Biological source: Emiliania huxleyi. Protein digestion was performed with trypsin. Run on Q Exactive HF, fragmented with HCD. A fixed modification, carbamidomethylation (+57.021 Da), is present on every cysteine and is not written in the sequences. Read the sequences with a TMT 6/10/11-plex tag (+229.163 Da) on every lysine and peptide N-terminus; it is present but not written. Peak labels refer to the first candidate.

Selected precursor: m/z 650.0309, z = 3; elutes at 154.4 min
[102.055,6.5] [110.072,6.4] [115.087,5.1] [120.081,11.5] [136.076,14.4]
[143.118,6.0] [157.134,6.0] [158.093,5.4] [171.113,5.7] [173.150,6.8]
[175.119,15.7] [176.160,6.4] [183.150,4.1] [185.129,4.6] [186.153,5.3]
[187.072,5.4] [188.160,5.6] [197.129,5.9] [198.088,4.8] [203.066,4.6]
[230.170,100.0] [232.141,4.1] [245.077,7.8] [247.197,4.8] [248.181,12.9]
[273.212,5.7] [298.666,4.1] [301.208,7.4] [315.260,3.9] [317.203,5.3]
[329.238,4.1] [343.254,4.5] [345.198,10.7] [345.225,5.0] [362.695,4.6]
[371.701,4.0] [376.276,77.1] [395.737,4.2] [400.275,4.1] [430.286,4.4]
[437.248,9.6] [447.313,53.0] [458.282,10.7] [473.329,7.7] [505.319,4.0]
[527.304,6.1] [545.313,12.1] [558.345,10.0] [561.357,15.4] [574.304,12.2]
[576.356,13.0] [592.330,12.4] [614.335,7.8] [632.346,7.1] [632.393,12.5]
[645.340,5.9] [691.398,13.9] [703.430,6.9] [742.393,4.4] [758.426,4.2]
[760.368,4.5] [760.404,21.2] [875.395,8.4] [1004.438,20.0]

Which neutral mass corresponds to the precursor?
Neutral mass: 1947.071 Da; formula: (m/z − 1.00728) × 3.

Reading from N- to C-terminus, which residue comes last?
K (lysine).

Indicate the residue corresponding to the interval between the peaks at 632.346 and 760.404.
The gap equals 128.058 and corresponds to glutamine (Q), which has a residue mass of 128.059.

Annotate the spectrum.
mz,ion
376.276,y1
447.313,y2
561.357,y3
632.393,y4
703.430,y5
345.198,b1
458.282,b2
545.313,b3
632.346,b4
760.404,b5
527.304,b3-H2O
614.335,b4-H2O
742.393,b5-H2O
317.203,a1
430.286,a2
230.170,tag ion

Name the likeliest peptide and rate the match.
DLSSQLSDAVAANAK (very high, 99%)

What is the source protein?
Uncharacterized protein (EMIHUDRAFT_109642, R1FPQ0), residues 243 to 257.

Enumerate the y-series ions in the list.
y1, y2, y3, y4 and y5.